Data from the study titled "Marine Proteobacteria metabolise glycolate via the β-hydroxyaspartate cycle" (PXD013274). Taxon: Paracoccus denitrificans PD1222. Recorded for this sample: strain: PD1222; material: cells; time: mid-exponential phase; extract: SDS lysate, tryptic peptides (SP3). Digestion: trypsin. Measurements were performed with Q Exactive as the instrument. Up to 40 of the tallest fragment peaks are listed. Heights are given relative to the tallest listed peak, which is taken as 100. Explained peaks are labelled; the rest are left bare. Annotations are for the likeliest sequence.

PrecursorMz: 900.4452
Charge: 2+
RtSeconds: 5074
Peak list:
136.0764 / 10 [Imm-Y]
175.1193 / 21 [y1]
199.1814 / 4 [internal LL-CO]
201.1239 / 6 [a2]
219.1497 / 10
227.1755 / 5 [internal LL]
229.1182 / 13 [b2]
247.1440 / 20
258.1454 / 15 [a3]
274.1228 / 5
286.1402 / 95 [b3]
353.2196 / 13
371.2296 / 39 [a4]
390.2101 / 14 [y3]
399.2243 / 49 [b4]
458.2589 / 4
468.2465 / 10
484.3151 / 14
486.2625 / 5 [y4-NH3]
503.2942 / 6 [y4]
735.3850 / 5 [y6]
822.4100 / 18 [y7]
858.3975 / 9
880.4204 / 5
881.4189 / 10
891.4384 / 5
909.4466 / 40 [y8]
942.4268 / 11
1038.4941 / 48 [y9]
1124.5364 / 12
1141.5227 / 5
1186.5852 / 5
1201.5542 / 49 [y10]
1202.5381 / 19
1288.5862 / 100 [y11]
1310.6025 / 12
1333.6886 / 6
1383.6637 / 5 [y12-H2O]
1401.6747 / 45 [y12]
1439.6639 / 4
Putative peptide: IDGLLSYESSTMLTNR 0.99
Modifications: none
Matched intensity: 77%
Bonds covered: 12 of 15
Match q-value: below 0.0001
Source protein: TonB-dependent receptor (Pden_2610, A1B5A3)
Protein positions: 492-507
Residues the ladder does not order: I1-D2, T11-M12, T14-N15